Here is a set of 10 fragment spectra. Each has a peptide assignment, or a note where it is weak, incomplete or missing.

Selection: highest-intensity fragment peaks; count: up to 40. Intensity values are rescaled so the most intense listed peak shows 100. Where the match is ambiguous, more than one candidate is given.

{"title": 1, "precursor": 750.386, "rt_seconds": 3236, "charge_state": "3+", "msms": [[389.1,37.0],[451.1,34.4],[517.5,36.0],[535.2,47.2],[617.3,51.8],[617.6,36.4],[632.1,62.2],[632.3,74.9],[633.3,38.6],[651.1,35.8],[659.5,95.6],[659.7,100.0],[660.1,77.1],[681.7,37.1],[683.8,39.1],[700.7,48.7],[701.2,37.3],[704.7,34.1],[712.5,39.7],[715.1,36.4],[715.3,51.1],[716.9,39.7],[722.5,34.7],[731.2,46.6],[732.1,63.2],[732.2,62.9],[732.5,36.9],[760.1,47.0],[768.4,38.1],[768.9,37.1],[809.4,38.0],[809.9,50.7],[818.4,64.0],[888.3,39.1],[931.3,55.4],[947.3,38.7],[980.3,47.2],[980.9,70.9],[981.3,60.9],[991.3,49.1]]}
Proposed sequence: [+304.2071]-ALIEMEK[+114.0317]QQQDQVDR - very likely, 90%
Modifications: a TMTpro tag on the N-terminus and glutarylation on K7
Calculated mass: 2248.1330 Da
Bond coverage: 8 of 14
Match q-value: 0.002
Species: Homo sapiens
Matched peaks: y3 (389.1); y5 (632.3); y6 (760.1); y7 (888.3); b4 (731.2); b6 (991.3); b7^2 (617.3); b10^2 (809.4); b12^2 (931.3); b13^2 (980.3); y5 iso1 (633.3)

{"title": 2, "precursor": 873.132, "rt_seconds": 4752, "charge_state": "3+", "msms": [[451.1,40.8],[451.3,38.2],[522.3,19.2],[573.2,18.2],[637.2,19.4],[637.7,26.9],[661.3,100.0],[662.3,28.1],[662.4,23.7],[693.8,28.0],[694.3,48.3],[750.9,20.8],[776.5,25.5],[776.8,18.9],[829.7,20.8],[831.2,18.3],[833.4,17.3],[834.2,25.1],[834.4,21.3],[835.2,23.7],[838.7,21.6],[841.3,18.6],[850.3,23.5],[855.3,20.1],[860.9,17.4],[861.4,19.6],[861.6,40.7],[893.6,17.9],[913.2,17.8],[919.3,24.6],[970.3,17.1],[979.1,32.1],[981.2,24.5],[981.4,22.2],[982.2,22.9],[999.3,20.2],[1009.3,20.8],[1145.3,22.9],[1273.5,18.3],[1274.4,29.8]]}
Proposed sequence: [+304.2071]-AAIDWFDGK[+114.0317]EFSGNPIK[+304.2071] - toss-up, 40%
Matched peaks: y1 (451.1); y3 (661.3); y6 (919.3); b5 (861.6); b10^2 (776.5); b11^2 (850.3); b12^2 (893.6); b14^2 (979.1); y3 iso1 (662.3)

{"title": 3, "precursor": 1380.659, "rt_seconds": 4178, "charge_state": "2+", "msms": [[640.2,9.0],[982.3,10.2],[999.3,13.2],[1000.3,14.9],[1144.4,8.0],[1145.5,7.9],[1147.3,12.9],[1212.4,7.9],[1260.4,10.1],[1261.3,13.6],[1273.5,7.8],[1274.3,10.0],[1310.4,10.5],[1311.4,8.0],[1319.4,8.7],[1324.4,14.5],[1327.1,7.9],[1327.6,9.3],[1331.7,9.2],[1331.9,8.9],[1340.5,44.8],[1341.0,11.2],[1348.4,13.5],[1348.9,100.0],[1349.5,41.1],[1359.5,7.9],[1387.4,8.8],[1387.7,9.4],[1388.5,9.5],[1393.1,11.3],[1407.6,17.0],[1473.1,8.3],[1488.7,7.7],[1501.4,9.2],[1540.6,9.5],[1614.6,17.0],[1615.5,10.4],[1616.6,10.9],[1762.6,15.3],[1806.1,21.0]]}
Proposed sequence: [+304.2071]-DQ[+0.9840]QSAFYEILNM[+15.9949]PNLNEEQR - long shot, 30%; else [+304.2071]-DQQ[+0.9840]SAFYEILNM[+15.9949]PNLNEEQR - long shot, 25%; else [+304.2071]-DQQSAFYEILN[+0.9840]M[+15.9949]PNLNEEQR - long shot, 5%; else [+304.2071]-DQQSAFYEILNM[+15.9949]PNLN[+0.9840]EEQR - long shot, 5%
Matched peaks for the first candidate: y8 (999.3); y10 (1260.4); b6 (982.3); b8 (1274.3); b9 (1387.7); b11 (1614.6); a9 (1359.5); b9 iso1 (1388.5); b11 iso1 (1615.5)

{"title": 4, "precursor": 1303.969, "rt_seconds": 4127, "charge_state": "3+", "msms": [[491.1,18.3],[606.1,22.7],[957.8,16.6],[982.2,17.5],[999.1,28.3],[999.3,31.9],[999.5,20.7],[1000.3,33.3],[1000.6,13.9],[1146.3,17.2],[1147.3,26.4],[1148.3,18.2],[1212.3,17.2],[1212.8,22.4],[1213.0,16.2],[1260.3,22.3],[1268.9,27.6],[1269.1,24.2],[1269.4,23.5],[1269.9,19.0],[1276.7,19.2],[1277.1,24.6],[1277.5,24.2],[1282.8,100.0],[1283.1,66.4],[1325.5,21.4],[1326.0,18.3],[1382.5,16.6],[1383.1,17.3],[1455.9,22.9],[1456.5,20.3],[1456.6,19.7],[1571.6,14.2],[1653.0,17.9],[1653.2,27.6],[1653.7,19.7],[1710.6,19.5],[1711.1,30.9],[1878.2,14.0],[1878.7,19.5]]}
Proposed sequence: [+304.2071]-ADN[+0.9840]NFNK[+304.2071]EQQN[+0.9840]AFYEILNM[+15.9949]PNLNEEQR - long shot, 15%; else [+304.2071]-ADN[+0.9840]NFN[+0.9840]K[+304.2071]EQQNAFYEILNM[+15.9949]PNLNEEQR - long shot, 15%; else [+304.2071]-ADN[+0.9840]NFNK[+304.2071]EQ[+0.9840]QNAFYEILNM[+15.9949]PNLNEEQR - long shot, 5%; else [+304.2071]-ADN[+0.9840]NFNK[+304.2071]EQQ[+0.9840]NAFYEILNM[+15.9949]PNLNEEQR - long shot, 5%
Matched peaks for the first candidate: y8 (999.3); y9 (1146.3); y10 (1260.3); y24^2 (1653.2); y25^2 (1710.6); b2 (491.1); b3 (606.1); b11^2 (957.8); b15^2 (1212.8); b16^2 (1268.9); b17^2 (1325.5); b18^2 (1383.1); y8-NH3 (982.2); b9-NH3 (1653.7); b19^2 or y21-H2O^2 (1455.9)

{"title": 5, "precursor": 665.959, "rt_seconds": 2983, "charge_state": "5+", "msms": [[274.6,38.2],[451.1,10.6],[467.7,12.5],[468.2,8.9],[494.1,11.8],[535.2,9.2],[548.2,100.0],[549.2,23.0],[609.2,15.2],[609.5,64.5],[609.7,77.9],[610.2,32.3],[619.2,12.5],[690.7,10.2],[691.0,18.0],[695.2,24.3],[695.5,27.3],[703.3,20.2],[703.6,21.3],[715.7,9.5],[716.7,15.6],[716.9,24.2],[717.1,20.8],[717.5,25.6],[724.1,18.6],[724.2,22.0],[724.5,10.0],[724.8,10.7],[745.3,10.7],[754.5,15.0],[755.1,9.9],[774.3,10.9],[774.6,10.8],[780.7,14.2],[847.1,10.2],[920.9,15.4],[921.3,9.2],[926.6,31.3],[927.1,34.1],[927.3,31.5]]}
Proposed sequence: [+304.2071]-DDPSQSANVLGEAQK[+304.2071]LN[+0.9840]DSQAPK[+304.2071] - long shot, 25%; else [+304.2071]-DDPSQSAN[+0.9840]VLGEAQK[+304.2071]LNDSQAPK[+304.2071] - long shot, 25%; else [+304.2071]-DDPSQSANVLGEAQ[+0.9840]K[+304.2071]LNDSQAPK[+304.2071] - long shot, 5%; else [+304.2071]-DDPSQSANVLGEAQK[+304.2071]LNDSQ[+0.9840]APK[+304.2071] - long shot, 5%
Matched peaks for the first candidate: y1 (451.1); y2 (548.2); y2^2 (274.6); y14^3 (703.6); y16^3 (774.6); b2 (535.2); b11^2 (695.2); y2 iso1 (549.2)

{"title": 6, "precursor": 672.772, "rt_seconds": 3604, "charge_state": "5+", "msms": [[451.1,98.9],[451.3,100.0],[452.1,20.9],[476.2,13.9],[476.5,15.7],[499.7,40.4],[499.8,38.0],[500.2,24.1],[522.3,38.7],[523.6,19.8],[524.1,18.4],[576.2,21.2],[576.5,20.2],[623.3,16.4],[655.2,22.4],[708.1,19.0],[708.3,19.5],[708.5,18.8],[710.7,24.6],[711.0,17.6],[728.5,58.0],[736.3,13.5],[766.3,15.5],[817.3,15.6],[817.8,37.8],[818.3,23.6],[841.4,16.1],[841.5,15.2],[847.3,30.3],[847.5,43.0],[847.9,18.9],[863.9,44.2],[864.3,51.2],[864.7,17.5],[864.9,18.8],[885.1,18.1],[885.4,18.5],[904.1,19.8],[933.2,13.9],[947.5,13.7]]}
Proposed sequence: [+304.2071]-NGFIQSLK[+304.2071]DDPSQSAN[+0.9840]VLGEAQK[+304.2071] - long shot, 25%; else [+304.2071]-NGFIQSLK[+304.2071]DDPSQ[+0.9840]SANVLGEAQK[+304.2071] - long shot, 10%; else [+304.2071]-NGFIQSLK[+304.2071]DDPSQSANVLGEAQ[+0.9840]K[+304.2071] - long shot, 10%
Matched peaks for the first candidate: y1 (451.3); y13^2 (817.8); y16^3 (766.3); b2 (476.2); b3 (623.3); b4 (736.3); b5 (864.3); b10^2 (863.9); y1 iso1 (452.1)

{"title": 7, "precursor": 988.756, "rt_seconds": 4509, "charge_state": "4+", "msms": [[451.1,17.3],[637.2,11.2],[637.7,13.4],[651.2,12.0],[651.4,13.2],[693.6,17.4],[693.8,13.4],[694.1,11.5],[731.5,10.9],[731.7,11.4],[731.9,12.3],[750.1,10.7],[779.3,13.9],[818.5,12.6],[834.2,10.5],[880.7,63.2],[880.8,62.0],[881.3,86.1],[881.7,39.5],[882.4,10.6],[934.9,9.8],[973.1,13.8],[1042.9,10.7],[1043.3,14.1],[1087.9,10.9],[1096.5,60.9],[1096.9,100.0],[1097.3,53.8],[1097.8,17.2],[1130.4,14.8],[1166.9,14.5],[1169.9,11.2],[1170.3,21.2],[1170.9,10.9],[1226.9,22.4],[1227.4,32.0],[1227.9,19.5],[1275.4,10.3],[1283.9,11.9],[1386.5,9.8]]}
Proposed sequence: [+304.2071]-DQQSAFYEILNM[+15.9949]PNLNEEQRN[+0.9840]GFIQSLK[+304.2071] - toss-up, 45%; else [+304.2071]-DQQSAFYEILNM[+15.9949]PNLNEEQRNGFIQ[+0.9840]SLK[+304.2071] - long shot, 10%; else [+304.2071]-DQQSAFYEILNM[+15.9949]PNLN[+0.9840]EEQRNGFIQSLK[+304.2071] - long shot, 5%; else [+304.2071]-DQQSAFYEILNM[+15.9949]PN[+0.9840]LNEEQRNGFIQSLK[+304.2071] - long shot, 5%
Matched peaks for the first candidate: y1 (451.1); y3 (651.4); y4 (779.3); y16^2 (1096.9); y16^3 (731.5); y17^2 (1170.3); y18^2 (1227.4); y18^3 (818.5); b5 (834.2); b9 (1386.5); b12^2 (880.8); b15^2 (1043.3); y19^2 or b19-H2O^2 (1283.9)

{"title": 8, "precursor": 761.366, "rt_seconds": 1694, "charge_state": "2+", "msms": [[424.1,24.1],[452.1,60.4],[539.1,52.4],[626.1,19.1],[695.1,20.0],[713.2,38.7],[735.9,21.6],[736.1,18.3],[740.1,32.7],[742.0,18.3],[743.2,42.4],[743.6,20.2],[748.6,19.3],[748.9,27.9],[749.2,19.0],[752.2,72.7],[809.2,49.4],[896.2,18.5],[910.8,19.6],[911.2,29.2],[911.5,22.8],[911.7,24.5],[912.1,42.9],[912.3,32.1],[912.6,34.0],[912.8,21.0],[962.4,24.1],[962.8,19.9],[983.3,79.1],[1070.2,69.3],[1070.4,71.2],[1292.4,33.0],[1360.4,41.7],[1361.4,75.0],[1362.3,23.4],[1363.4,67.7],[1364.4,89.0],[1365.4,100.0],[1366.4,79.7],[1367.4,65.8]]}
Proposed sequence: [+304.2071]-FSSSS[-18.0106]GYGGGSSR - long shot, 20%; else [+304.2071]-FSSSSGYGGGS[-18.0106]SR - long shot, 5%; else [+304.2071]-FSSSSGYGGGSS[-18.0106]R - long shot, 5%
Matched peaks for the first candidate: y8 (740.1); y9 (809.2); y10 (896.2); y11 (983.3); y12 (1070.4); b1 (452.1); b2 (539.1); b3 (626.1); b4 (713.2); b4-H2O (695.1); a1 (424.1); p-H2O^2 (752.2)

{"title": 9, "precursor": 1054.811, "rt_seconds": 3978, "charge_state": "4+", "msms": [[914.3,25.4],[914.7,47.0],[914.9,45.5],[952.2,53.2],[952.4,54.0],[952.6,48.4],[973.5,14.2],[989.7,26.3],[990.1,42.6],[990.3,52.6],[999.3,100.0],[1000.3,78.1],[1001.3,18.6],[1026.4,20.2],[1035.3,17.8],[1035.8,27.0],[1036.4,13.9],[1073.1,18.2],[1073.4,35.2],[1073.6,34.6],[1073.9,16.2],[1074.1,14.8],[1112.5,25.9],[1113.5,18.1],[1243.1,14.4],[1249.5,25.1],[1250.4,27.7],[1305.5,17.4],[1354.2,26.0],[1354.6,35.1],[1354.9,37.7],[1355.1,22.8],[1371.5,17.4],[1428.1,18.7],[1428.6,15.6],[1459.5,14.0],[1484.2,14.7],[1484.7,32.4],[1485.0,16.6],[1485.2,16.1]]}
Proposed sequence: [+304.2071]-ADNK[+304.2071]FN[+0.9840]K[+304.2071]EQQNAFYEILHLPNLNEEQR - long shot, 15%; else [+304.2071]-ADN[+0.9840]K[+304.2071]FNK[+304.2071]EQQNAFYEILHLPNLNEEQR - long shot, 15%; else [+304.2071]-ADNK[+304.2071]FNK[+304.2071]EQQN[+0.9840]AFYEILHLPNLNEEQR - long shot, 10%; else [+304.2071]-ADNK[+304.2071]FNK[+304.2071]EQQ[+0.9840]NAFYEILHLPNLNEEQR - long shot, 5%
Matched peaks for the first candidate: y8 (999.3); y9 (1112.5); y10 (1249.5); y20^2 (1243.1); y21^2 (1459.5); b15^2 (1371.5); b15^3 (914.7); b16^2 (1428.1); b16^3 (952.4); b17^2 (1484.7); b17^3 (990.1); b19^3 (1073.4); b25^3 (1305.5); y8 iso1 (1000.3); y9 iso1 (1113.5)

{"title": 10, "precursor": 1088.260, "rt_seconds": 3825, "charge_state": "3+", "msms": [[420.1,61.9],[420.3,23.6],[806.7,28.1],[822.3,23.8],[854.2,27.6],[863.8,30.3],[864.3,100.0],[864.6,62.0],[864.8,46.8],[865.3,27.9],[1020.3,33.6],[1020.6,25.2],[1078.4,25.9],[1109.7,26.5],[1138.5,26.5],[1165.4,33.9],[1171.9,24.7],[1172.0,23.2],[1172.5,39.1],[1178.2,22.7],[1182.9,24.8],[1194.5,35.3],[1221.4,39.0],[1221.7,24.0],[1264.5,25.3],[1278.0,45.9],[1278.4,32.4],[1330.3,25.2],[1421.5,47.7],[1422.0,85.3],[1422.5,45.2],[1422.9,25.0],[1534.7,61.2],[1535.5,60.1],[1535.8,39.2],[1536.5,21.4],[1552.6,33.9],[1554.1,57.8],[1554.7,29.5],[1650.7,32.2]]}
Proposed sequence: [+304.2071]-N[+0.9840]GFIQSLK[+304.2071]DDPSQSTN[+0.9840]VLGEAK[+304.2071] - long shot, 25%; else [+304.2071]-NGFIQ[+0.9840]SLK[+304.2071]DDPSQSTN[+0.9840]VLGEAK[+304.2071] - long shot, 10%
Matched peaks for the first candidate: y13 (1650.7); y21^2 (1422.0); b1 (420.1); b9^2 (806.7); b10^2 (864.3); b13^2 (1020.3); b16^2 (1172.5); b17^2 (1221.4); b18^2 (1278.0)

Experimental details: Sample species: Homo sapiens. Recorded for this sample: material: pluripotent stem cell chromatin; extract: anti-PCGF3+5 chromatin immunoprecipitation (RIME). Digestion was done with trypsin. Spectra from Orbitrap Fusion Lumos, fragmentation method CID. Fragment tolerance: 0.5 m/z.